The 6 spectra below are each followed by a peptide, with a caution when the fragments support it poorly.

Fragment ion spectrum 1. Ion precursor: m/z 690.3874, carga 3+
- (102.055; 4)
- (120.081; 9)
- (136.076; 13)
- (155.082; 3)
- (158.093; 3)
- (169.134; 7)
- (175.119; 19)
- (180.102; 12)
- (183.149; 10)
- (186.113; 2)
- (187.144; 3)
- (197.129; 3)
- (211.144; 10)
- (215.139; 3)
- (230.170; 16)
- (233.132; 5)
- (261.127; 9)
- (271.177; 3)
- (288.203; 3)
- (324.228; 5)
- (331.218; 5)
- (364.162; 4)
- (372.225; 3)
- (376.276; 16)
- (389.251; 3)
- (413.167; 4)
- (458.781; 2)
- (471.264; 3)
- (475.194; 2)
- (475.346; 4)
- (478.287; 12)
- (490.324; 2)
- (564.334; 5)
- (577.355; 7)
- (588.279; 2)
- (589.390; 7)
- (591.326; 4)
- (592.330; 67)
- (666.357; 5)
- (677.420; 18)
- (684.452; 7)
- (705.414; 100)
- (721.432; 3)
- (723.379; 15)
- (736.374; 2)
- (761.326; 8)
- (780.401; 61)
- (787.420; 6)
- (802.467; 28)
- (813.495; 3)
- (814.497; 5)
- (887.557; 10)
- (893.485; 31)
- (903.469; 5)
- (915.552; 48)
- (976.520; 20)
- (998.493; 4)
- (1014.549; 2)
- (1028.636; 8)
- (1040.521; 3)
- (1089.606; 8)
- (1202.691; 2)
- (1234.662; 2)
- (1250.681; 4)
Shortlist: unidentified

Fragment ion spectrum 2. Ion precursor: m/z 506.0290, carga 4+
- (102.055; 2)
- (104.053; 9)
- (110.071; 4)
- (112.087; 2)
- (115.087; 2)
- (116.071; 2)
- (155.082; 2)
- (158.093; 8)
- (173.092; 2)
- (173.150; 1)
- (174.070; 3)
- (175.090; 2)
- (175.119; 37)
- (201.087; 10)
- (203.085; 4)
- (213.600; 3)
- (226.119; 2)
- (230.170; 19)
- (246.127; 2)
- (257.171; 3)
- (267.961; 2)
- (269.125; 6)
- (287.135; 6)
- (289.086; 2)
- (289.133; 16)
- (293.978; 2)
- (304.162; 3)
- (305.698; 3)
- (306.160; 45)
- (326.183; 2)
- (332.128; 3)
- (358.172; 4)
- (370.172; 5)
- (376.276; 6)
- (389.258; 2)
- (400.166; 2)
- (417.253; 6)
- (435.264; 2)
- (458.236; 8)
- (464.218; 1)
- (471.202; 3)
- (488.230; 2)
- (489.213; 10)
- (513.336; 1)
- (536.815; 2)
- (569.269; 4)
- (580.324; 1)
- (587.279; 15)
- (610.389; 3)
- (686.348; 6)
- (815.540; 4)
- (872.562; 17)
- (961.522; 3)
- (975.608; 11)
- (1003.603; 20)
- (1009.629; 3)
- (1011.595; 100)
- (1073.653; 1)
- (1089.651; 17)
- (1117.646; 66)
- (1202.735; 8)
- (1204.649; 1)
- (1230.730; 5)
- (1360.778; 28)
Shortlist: no reliable match

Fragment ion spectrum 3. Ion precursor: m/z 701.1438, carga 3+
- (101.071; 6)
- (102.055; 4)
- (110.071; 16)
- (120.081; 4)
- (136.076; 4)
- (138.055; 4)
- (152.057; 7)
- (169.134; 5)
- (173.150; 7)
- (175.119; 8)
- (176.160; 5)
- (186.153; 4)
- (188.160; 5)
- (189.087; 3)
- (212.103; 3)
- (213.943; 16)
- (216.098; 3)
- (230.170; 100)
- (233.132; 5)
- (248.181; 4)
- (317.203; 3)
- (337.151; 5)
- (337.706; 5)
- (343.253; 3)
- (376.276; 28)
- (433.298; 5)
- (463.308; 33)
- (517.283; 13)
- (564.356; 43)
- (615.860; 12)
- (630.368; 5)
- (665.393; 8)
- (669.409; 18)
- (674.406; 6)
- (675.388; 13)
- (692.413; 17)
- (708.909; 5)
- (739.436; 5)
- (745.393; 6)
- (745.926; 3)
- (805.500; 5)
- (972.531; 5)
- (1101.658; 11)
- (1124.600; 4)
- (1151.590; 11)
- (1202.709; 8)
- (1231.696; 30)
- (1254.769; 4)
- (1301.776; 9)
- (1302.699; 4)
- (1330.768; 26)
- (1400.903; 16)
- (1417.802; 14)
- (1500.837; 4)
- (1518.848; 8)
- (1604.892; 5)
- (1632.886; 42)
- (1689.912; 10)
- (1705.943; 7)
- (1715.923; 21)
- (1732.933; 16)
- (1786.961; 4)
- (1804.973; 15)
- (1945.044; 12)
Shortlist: unknown

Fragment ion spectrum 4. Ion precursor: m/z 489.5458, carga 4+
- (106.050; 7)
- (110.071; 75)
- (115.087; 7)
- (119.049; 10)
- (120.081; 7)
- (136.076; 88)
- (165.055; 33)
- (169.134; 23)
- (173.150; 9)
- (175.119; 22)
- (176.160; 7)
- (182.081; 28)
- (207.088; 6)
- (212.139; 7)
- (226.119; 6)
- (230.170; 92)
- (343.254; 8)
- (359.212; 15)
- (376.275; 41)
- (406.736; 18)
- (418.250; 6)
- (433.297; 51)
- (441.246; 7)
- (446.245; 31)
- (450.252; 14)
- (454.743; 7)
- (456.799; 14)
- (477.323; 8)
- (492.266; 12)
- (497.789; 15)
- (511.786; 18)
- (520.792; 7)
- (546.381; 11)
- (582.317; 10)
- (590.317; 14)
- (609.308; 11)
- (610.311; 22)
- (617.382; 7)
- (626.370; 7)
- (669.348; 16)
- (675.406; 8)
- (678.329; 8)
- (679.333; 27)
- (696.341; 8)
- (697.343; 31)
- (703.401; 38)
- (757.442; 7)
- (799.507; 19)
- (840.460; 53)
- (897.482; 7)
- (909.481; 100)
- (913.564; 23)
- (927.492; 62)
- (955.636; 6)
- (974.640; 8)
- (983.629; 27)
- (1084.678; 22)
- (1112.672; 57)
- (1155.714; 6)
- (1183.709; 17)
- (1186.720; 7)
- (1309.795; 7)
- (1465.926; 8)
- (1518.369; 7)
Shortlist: unassigned

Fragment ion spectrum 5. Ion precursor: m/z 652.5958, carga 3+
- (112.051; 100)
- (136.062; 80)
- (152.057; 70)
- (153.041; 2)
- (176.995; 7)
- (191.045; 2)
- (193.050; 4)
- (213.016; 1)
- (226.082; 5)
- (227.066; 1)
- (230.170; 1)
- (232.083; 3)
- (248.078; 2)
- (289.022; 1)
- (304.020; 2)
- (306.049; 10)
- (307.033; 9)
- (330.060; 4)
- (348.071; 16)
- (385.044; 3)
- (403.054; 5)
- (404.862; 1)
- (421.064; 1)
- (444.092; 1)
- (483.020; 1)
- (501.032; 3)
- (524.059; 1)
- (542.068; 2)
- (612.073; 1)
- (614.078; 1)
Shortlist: unassigned

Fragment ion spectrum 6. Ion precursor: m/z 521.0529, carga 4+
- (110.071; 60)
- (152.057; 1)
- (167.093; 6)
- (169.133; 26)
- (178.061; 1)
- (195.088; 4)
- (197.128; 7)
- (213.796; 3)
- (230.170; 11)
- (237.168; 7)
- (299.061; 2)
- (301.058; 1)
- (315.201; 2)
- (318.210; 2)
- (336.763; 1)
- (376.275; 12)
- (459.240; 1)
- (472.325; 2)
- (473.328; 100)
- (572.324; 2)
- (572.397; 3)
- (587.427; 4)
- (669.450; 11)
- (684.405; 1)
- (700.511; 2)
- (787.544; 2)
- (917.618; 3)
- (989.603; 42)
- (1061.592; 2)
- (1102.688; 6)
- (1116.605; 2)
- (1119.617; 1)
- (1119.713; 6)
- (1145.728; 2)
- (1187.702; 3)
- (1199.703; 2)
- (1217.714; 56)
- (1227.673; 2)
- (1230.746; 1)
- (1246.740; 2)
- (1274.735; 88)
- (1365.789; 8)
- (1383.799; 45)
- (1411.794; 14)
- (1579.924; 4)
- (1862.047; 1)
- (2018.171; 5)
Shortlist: {"(+229.16)-SQK(+229.16)YAEQVSEPK(+229.16)": "doubtful, 30%"}
Labelled peaks:
- (110.071; 60) <n/a>
- (152.057; 1) <n/a>
- (167.093; 6) <n/a>
- (169.133; 26) <n/a>
- (178.061; 1) <n/a>
- (195.088; 4) <n/a>
- (197.128; 7) <n/a>
- (213.796; 3) <n/a>
- (230.170; 11) <intact tag>
- (237.168; 7) <y2++>
- (299.061; 2) <n/a>
- (301.058; 1) <n/a>
- (315.201; 2) <n/a>
- (318.210; 2) <n/a>
- (336.763; 1) <n/a>
- (376.275; 12) <y1+>
- (459.240; 1) <n/a>
- (472.325; 2) <n/a>
- (473.328; 100) <y2+>
- (572.324; 2) <n/a>
- (572.397; 3) <n/a>
- (587.427; 4) <n/a>
- (669.450; 11) <n/a>
- (684.405; 1) <n/a>
- (700.511; 2) <n/a>
- (787.544; 2) <n/a>
- (917.618; 3) <n/a>
- (989.603; 42) <n/a>
- (1061.592; 2) <n/a>
- (1102.688; 6) <n/a>
- (1116.605; 2) <y8+>
- (1119.617; 1) <n/a>
- (1119.713; 6) <n/a>
- (1145.728; 2) <n/a>
- (1187.702; 3) <n/a>
- (1199.703; 2) <n/a>
- (1217.714; 56) <n/a>
- (1227.673; 2) <n/a>
- (1230.746; 1) <n/a>
- (1246.740; 2) <n/a>
- (1274.735; 88) <n/a>
- (1365.789; 8) <n/a>
- (1383.799; 45) <n/a>
- (1411.794; 14) <n/a>
- (1579.924; 4) <n/a>
- (1862.047; 1) <n/a>
- (2018.171; 5) <n/a>

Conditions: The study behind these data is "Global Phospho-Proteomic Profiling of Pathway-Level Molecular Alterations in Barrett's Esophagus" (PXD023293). The biological source of the sample is Homo sapiens. Proteins were subjected to digestion with trypsin. Recorded on Q Exactive HF-X. Multiply charged fragments may be listed at their singly charged m/z, since the data were charge-deconvoluted.